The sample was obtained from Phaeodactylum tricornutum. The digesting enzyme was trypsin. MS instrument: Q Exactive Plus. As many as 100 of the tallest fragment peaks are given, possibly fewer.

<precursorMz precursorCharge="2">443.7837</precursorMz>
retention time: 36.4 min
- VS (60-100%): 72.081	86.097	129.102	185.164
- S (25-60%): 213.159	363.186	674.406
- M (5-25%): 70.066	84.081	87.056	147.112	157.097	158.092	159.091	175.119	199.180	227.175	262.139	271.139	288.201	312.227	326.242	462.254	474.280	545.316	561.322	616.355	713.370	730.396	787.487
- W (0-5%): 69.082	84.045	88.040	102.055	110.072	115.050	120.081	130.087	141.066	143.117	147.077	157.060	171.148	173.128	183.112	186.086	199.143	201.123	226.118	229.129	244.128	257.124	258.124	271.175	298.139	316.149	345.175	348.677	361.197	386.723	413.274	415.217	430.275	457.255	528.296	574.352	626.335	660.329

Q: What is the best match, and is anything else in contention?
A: VLLVVTDK
Estimated confidence: near certain, 99%
Could also be: nothing close

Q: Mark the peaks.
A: immonium V (72.081) | a2 (185.164) | immonium L/I (86.097) | y1-H2O (129.102) | b2 (213.159) | y3 (363.186) | y6 (674.406) | y4 (462.254) | y5 (561.322) | y1 (147.112) | y2 (262.139) | int(LL-CO) (199.180) | b3 (326.242) | y7 (787.487) | int(LL) (227.175) | int(LVV) (312.227) | immonium K-NH3 (84.081) | int(VV) (199.143) | y1-NH3 (130.087) | int(VT) (201.123) | y3-H2O (345.175) | int(VV-CO) (171.148) | immonium D (88.040) | y2-H2O (244.128) | int(VTD) (316.149) | int(VTD-H2O) (298.139) | int(VT-CO) (173.128) | int(LVVT) (413.274) | int(VT-H2O) (183.112) | int(VVTD) (415.217)
Likely also present: GVNAAWLR [z=2] - b2 (157.097) | y1 (175.119) | b3 (271.139) | y2 (288.201) | y3 (474.280) | y4 (545.316) | y5 (616.355) | y6 (730.396)